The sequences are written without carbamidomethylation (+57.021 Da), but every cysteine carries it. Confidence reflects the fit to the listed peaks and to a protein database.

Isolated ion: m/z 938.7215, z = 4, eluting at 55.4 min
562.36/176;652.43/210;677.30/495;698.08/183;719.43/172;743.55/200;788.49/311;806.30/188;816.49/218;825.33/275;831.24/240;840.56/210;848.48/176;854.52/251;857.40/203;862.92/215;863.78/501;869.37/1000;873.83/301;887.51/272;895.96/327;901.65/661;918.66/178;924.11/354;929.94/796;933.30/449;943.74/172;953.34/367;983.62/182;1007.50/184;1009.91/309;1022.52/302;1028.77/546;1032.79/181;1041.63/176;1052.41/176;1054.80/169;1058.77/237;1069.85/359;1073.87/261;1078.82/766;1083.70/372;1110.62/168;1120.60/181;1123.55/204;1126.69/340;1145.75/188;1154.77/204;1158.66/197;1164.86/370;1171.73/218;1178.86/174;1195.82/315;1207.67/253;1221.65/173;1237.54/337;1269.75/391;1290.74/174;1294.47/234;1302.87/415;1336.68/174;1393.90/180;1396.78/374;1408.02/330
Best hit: IRTKPFPWKDGNHTLLHNPHTNPLPDGYEDEL
Estimated probability: 99%
Mods: none
Elemental formula: C170H251N47O50
Calculated mass: 3750.8543 Da
Mass error: +0.7 ppm
Share of listed intensity explained: 23%
Bond coverage: 9 of 31
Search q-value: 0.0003
Protein: Cytochrome c oxidase subunit 6A1, mitochondrial (COX6A1, A0A6J0U242)
Protein positions: 84-115
Interpreted peaks:
562.36/176 (unassigned);652.43/210 (unassigned);677.30/495 (unassigned);698.08/183 (unassigned);719.43/172 (unassigned);743.55/200 (b6);788.49/311 (unassigned);806.30/188 (unassigned);816.49/218 (unassigned);825.33/275 (unassigned);831.24/240 (unassigned);840.56/210 (unassigned);848.48/176 (unassigned);854.52/251 (unassigned);857.40/203 (unassigned);862.92/215 (unassigned);863.78/501 (unassigned);869.37/1000 (b22+++);873.83/301 (unassigned);887.51/272 (unassigned);895.96/327 (unassigned);901.65/661 (b23+++);918.66/178 (unassigned);924.11/354 (unassigned);929.94/796 (unassigned);933.30/449 (unassigned);943.74/172 (unassigned);953.34/367 (b16++);983.62/182 (unassigned);1007.50/184 (unassigned);1009.91/309 (unassigned);1022.52/302 (unassigned);1028.77/546 (unassigned);1032.79/181 (unassigned);1041.63/176 (unassigned);1052.41/176 (unassigned);1054.80/169 (unassigned);1058.77/237 (unassigned);1069.85/359 (unassigned);1073.87/261 (unassigned);1078.82/766 (b18++);1083.70/372 (unassigned);1110.62/168 (unassigned);1120.60/181 (unassigned);1123.55/204 (unassigned);1126.69/340 (unassigned);1145.75/188 (unassigned);1154.77/204 (b9);1158.66/197 (unassigned);1164.86/370 (b30+++);1171.73/218 (unassigned);1178.86/174 (unassigned);1195.82/315 (b20++);1207.67/253 (unassigned);1221.65/173 (unassigned);1237.54/337 (unassigned);1269.75/391 (b10);1290.74/174 (unassigned);1294.47/234 (unassigned);1302.87/415 (unassigned);1336.68/174 (unassigned);1393.90/180 (unassigned);1396.78/374 (unassigned);1408.02/330 (unassigned)

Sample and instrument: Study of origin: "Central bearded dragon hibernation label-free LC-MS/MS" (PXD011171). The sample is from Pogona vitticeps. The protease here was trypsin. Source instrument: Orbitrap Fusion Lumos. Low-resolution MS/MS; allow 0.5 m/z on fragment masses.